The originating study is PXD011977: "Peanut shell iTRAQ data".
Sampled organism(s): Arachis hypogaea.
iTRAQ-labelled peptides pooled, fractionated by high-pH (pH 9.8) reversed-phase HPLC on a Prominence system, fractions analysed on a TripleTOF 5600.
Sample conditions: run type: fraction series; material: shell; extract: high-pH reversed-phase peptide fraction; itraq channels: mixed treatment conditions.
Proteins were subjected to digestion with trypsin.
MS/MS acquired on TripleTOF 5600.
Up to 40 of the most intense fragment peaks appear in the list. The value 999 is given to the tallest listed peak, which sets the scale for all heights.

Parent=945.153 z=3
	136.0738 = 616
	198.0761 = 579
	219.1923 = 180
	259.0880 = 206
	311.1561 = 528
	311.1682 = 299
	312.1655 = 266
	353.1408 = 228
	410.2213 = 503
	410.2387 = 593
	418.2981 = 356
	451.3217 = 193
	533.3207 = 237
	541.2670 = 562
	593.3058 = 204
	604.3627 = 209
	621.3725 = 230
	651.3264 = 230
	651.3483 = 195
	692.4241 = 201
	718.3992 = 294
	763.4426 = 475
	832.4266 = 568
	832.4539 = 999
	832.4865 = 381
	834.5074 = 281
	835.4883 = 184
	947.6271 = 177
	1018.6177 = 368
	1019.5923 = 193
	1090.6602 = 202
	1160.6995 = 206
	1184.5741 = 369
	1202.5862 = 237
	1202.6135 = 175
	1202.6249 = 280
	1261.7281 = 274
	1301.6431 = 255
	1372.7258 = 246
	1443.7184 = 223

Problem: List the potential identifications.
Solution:
  (+304.21)-IDANNPGSEVAAETAAALAAASLVFR (99%)

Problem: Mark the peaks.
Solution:
418.2981: b1
533.3207: b2
604.3627: b3
621.3725: y5
718.3992: b4
763.4426: y7
832.4539: b5
1018.6177: y10
1160.6995: y12
1184.5741: b9-18
1202.5862: b9
1261.7281: y13
1301.6431: b10
1372.7258: b11
1443.7184: b12

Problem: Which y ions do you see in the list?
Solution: y5, y7, y10, y12 and y13.

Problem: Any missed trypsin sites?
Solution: Missed cleavages: none.